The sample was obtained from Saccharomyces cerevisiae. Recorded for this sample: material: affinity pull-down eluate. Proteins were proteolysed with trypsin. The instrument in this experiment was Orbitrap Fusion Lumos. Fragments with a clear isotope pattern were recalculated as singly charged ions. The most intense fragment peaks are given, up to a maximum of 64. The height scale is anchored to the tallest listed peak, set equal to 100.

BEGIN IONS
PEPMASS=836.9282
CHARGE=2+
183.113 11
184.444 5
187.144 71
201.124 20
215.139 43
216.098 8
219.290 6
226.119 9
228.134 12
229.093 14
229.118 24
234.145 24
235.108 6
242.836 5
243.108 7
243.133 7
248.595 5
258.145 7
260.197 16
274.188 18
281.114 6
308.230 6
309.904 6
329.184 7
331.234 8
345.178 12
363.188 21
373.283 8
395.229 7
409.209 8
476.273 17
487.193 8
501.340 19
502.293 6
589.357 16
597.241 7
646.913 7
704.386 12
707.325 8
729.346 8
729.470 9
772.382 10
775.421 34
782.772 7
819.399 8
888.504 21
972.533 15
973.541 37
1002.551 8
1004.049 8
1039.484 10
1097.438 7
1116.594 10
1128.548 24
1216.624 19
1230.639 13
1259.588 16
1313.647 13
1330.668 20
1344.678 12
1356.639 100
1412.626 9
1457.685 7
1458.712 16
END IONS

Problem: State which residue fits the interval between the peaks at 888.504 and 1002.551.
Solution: With a residue mass of 114.043, asparagine (N) matches the gap of 114.047.

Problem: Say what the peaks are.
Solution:
mz,ion
187.144,a2
215.139,b2
234.145,y2
329.184,b3
345.178,y3-18
363.188,y3
476.273,y4
589.357,y5
704.386,y6
775.421,y7
888.504,y8
1002.551,y9
1116.594,y10
1230.639,y11
1344.678,y12
1458.712,y13

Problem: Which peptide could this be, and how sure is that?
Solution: TINNNNNIADLIESK, 99%